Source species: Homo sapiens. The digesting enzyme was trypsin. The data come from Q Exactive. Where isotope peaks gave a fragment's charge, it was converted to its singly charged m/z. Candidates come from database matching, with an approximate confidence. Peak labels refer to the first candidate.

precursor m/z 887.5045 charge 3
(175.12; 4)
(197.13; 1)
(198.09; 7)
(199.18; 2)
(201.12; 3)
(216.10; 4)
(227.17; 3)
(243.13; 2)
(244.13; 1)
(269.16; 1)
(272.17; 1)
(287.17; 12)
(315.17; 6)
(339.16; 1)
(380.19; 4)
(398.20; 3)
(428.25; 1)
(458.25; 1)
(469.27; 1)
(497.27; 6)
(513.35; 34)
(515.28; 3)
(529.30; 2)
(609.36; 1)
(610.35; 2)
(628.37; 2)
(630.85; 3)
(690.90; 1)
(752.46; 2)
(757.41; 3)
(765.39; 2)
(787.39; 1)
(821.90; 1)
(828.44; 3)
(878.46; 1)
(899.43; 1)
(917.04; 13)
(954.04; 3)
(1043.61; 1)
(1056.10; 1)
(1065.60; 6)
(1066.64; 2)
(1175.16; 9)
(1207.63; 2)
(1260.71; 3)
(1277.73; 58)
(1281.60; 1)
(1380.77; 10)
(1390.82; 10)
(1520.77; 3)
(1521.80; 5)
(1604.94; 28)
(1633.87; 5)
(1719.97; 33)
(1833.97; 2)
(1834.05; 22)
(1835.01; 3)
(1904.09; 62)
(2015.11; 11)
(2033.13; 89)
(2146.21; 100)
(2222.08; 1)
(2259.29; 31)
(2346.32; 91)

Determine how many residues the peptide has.
25 residues long.

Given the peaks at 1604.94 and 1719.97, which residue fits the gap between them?
Gap 115.03: aspartate (D), residue mass 115.03.

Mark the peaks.
- 175.12: y1 +R
- 513.35: y4 +KPL
- 1277.73: y11
- 1390.82: y12 +L
- 752.46: y13++ +I
- 1604.94: y14 +T
- 1719.97: y15 +D
- 917.04: y16++ +L
- 1904.09: y17 +A
- 2146.21: y19 +LE
- 2259.29: y20 +L
- 2346.32: y21 +S
- 216.10: b3 +ASG
- 315.17: b4 +V
- 515.28: b6 +SL
- 628.37: b7 +L
- 757.41: b8 +E
- 828.44: b9 +A
- 1835.01: b18
- 2033.13: b20 +PT
- 1065.60: y9-H2O
- 1260.71: y11-NH3
- 630.85: y11-NH3++
- 198.09: b3-H2O
- 497.27: b6-H2O
- 610.35: b7-H2O
- 2015.11: b20-H2O
- 287.17: a4
- 199.18: int LL-CO
- 201.12: int SL
- 227.17: int LL
- 243.13: int LE
- 244.13: int DK

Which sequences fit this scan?
ASGVSLLEALDTILPPTRPTDKPLR
ID confidence: confident

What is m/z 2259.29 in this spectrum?
m/z 2259.29 is y20: the last 20 residues (LLEALDTILPPTRPTDKPLR), charge 1+.

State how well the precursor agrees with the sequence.
The m/z should be 887.5042 in theory, so the error is +0.3 ppm.

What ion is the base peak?
It is y19 at m/z 2146.21: the last 19 residues (LEALDTILPPTRPTDKPLR), charge 1+.

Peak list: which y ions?
y1, y4, y11, y12, y13, y14, y15, y16, y17, y19, y20 and y21.